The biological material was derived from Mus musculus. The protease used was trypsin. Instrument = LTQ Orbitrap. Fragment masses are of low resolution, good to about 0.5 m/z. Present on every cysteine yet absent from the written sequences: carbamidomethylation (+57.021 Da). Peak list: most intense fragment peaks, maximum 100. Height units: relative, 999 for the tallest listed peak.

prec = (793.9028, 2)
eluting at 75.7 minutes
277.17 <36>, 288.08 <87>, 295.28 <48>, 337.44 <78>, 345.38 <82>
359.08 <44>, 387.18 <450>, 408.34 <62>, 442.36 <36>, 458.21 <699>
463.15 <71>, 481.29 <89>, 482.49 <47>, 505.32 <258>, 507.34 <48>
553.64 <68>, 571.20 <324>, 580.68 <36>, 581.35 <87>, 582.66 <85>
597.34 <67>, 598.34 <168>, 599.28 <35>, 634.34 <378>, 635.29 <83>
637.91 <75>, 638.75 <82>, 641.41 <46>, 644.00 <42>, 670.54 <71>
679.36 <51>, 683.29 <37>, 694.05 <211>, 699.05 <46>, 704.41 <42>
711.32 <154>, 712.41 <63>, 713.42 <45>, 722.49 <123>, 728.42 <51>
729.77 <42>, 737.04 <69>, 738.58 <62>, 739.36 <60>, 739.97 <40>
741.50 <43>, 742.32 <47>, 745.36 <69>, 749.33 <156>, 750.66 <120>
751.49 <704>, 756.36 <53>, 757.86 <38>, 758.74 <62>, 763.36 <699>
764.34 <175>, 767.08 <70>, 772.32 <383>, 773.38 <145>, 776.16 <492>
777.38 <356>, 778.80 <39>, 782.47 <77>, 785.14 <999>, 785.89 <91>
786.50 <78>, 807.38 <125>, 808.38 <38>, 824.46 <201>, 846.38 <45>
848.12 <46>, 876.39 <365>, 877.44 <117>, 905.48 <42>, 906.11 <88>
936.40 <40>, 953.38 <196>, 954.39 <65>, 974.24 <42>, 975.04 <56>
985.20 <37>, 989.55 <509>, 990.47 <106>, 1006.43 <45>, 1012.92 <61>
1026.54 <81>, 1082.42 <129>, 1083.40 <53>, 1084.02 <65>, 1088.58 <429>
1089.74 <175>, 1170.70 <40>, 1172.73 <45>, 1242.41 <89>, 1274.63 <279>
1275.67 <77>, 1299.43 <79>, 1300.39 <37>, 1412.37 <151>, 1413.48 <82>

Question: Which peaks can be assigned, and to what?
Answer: y2 288.08 | y3 345.38 | y4 505.32 | y5 634.34 | y6 763.36 | y7 876.39 | y8 989.55 | y9 1088.58 | y10 1274.63 | y10^2 637.91 | b5 598.34 | b6 711.32 | b7 824.46 | b8 953.38 | b9 1082.42 | y6-H2O 745.36 | b3-H2O 295.28 | b4-H2O 481.29 | b5-NH3 581.35 | b7-NH3 807.38 | b8-NH3 936.40 | precursor-H2O^2 785.14 | b5 M+1 599.28 | y5 M+1 635.29 | b6 M+1 712.41 | y6 M+1 764.34 | b7-NH3 M+1 808.38 | y7 M+1 877.44 | b8 M+1 954.39 | y8 M+1 990.47 | b9 M+1 1083.40 | y9 M+1 1089.74 | y10 M+1 1275.67

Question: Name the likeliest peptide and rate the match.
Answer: NPTWVLLEECGLR (high, 99%)

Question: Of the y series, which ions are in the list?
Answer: y2, y3, y4, y5, y6, y7, y8, y9 and y10.